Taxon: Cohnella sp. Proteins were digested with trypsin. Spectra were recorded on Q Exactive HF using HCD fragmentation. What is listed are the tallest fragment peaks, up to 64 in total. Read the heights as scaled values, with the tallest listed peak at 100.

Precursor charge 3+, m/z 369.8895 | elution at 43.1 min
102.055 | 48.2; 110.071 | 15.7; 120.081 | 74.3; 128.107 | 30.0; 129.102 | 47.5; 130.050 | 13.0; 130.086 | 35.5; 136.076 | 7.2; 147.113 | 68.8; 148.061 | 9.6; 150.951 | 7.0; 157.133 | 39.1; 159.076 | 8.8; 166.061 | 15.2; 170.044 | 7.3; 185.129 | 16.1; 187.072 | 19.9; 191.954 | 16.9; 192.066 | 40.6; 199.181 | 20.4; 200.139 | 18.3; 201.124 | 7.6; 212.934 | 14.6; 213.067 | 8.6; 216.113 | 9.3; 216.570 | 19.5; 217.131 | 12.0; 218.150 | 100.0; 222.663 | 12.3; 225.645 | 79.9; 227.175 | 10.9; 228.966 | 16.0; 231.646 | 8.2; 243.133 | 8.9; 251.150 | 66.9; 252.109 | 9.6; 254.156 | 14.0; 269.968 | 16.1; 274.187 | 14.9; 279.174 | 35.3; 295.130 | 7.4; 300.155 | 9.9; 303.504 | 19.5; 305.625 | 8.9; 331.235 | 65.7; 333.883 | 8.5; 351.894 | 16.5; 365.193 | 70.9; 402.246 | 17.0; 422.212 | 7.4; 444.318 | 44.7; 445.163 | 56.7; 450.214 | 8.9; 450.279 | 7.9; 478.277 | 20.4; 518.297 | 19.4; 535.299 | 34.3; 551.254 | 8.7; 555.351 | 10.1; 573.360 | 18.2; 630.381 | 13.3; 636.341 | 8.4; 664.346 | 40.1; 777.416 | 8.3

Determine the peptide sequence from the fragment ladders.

The precursor ion at m/z 369.8895 carries charge 3+, so its neutral mass is 1106.647 Da.

Starting from water plus a proton (19.018), the y series reads from the C-terminus:
y1 147.113: +128.095 = K
y2 218.150: +71.037 = A
y3 331.235: +113.085 = L/I
y4 444.318: +113.083 = L/I
y5 573.360: +129.042 = E
y6 630.381: +57.021 = G
Going from the last y ion to the whole peptide (MH+): 477.27 = a gap of unknown composition

b fragments, read from the N-terminus, starting with one proton (1.007):
b2 251.150: +250.143 = a gap, perhaps H + L/I
b3 365.193: +114.043 = N
b4 478.277: +113.084 = L/I
b5 535.299: +57.022 = G
b6 664.346: +129.047 = E

Together the steps give [250.143 Da]NLGELLAK, with each open stretch written as its mass. Each L may be isoleucine.

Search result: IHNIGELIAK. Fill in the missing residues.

Gap 250.143 -> IH (250.143)
Whole peptide: calculated 1106.645 Da, measured 1106.647.

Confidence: 99%
Ions assigned: 218.150 (y(2)), 365.193 (b(3)), 147.113 (y(1)), 251.150 (b(2)), 331.235 (y(3)), 102.055 (imm(E)), 129.102 (y(1)-18), 444.318 (y(4)), 664.346 (b(6)), 157.133 (int IA-28), 130.086 (y(1)-17), 535.299 (b(5)), 199.181 (int LI-28), 478.277 (b(4)), 187.072 (int GE), 200.139 (y(2)-18), 573.360 (y(5)), 185.129 (int IA), 110.071 (imm(H)), 630.381 (y(6)), 222.663 (y(4)^2+), 227.175 (int LI), 555.351 (y(5)-18), 300.155 (int IGE), 252.109 (int HN), 243.133 (int EL), 159.076 (int GE-28), 450.279 (a(4)), 201.124 (y(2)-17), 422.212 (int HNIG)